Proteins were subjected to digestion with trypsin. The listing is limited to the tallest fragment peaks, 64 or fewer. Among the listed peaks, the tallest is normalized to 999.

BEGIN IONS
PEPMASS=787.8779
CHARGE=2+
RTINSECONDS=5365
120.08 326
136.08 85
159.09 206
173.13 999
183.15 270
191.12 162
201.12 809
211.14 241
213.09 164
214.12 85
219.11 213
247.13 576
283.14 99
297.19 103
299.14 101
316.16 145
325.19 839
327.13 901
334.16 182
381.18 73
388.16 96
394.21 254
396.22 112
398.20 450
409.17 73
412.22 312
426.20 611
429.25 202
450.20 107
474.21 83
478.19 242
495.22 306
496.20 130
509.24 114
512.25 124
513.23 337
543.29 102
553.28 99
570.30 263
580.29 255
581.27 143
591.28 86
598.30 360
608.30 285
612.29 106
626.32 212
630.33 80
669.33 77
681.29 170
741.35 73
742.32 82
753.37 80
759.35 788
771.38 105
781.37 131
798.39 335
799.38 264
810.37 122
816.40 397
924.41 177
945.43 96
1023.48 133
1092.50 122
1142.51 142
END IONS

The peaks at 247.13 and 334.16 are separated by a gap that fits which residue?
Delta = 87.03; match: serine (S) (residue mass 87.03).

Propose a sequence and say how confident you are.
FAPLNSWPDNVSLD
Certainty: 0.99
Other possibilities: none found

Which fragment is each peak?
y2	247.13
y3	334.16
y7	759.35
y8	945.43
b2	219.11
b3	316.16
b4	429.25
b5	543.29
b6	630.33
b7	816.40
y7-H2O	741.35
y7-NH3	742.32
b7-H2O	798.39
b7-NH3	799.38
a2	191.12
internal-PLN	325.19
internal-PDN	327.13
internal-NSW	388.16
internal-APLN	396.22
internal-PLNS	412.22
internal-PDNV	426.20
internal-PDNVS	513.23
internal-PLNSW	598.30
immonium F	120.08
immonium W	159.09

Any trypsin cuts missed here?
There are none.